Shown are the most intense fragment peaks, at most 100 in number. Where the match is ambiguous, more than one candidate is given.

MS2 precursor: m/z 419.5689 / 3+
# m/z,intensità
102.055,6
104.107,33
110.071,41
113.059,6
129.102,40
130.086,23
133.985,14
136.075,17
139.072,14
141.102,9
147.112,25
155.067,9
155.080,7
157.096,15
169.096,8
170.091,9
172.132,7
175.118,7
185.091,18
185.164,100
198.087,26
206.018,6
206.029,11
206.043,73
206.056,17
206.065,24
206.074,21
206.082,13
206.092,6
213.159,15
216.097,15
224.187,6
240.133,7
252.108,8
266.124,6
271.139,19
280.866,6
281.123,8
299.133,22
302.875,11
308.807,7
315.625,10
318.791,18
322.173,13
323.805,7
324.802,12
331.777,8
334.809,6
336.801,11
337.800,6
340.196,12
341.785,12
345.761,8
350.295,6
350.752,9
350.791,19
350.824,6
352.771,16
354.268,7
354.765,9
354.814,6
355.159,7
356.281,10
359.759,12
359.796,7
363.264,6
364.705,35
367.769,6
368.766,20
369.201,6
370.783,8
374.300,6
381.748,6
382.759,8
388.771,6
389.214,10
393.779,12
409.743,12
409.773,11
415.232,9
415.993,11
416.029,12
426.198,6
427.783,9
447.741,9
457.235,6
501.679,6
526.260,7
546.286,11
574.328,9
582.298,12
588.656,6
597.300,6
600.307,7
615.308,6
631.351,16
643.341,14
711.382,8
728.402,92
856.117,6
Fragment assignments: 147.112: y1 +K | 389.214: y4 +GGQ | 574.328: y5 +K(+57.02) | 631.351: y6 +G | 728.402: y7 +P | 364.705: y7 2+ | 415.232: y8 2+ +T | 213.159: b2 +LV | 129.102: y1-H2O | 130.086: y1-NH3 | 711.382: y7-NH3 | 457.235: y9-NH3 2+ | 185.164: a2 | 198.087: int GGT-H2O | 216.097: int GGT | 340.196: int PGK(+57.02) | 582.298: int PGK(+57.02)GGQ
Interpretation: LVGGTTPGK(+57.02)GGQK
Probability: 75%

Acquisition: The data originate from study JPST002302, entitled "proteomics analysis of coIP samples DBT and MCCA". The sample was sourced from Mus musculus. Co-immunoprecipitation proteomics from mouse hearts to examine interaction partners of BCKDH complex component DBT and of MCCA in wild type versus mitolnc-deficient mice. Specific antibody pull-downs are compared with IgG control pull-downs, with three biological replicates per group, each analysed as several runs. Sample details: genotype: wild type; treatment: anti-DBT antibody pull-down. Enzyme: trypsin. Peptides were fragmented with HCD and the spectra were recorded on Q Exactive.